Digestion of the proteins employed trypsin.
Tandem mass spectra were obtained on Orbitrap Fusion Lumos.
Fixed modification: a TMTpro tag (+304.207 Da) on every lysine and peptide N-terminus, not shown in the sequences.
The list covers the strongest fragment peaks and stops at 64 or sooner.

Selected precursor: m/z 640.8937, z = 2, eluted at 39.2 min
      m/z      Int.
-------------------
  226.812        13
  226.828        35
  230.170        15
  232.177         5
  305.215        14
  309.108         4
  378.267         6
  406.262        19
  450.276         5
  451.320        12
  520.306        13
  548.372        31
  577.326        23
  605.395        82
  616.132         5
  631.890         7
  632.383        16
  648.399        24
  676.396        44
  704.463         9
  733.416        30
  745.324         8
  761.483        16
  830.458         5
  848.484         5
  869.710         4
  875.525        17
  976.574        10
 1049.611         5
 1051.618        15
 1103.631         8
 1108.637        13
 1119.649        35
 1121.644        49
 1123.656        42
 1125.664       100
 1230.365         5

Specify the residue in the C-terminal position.
Lysine, symbol K.

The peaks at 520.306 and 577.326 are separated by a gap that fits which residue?
The interval measures 57.020 and matches glycine (G), residue mass 57.021.

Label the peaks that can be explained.
451.320 → y1
548.372 → y2
605.395 → y3
704.463 → y4
761.483 → y5
875.525 → y6
406.262 → b1
520.306 → b2
577.326 → b3
676.396 → b4
733.416 → b5
378.267 → a1
648.399 → a4
631.890 → precursor-H2O 2+
632.383 → precursor-NH3 2+
305.215 → cleaved tag

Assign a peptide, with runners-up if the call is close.
TNGVGPK (almost certain, 99%)

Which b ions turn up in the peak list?
b1, b2, b3, b4 and b5.

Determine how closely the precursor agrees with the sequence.
m/z calculated: 640.8945. Resulting error: -1.3 ppm.

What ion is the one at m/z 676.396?
You are looking at b4 at m/z 676.396, which corresponds to the first 4 residues (TNGV), charge 1+.

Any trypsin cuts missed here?
There are none.